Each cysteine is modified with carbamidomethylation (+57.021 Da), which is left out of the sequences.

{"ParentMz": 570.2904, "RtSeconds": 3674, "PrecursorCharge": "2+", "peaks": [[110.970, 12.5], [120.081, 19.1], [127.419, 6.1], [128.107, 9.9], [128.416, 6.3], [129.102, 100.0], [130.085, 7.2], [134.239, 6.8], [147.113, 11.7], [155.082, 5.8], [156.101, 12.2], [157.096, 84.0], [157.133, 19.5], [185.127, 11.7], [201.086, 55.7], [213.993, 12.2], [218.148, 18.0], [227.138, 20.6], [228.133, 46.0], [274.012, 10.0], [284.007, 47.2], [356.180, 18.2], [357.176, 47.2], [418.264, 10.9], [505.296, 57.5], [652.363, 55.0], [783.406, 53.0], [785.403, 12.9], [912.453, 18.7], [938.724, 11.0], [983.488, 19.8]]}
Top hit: (carb)-LAEMFSSLAK
Est. probability: 0.99
Mods: carbamylation on the N-terminus; Elemental formula: C50H82N12O16S; Bond coverage: 8 of 9; Measured neutral mass: 1138.566 Da
Fragment annotation: 120.081 [immonium F]; 129.102 [a1]; 130.085 [y1-NH3]; 147.113 [y1]; 157.096 [b1]; 157.133 [internal LA-CO]; 185.127 [internal LA]; 201.086 [internal AE]; 218.148 [y2]; 228.133 [b2]; 357.176 [b3]; 418.264 [y4]; 505.296 [y5]; 652.363 [y6]; 783.406 [y7]; 912.453 [y8]; 983.488 [y9]

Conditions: Sample species: Homo sapiens. Peptides were generated by digestion with trypsin. Fragment ions were generated by HCD.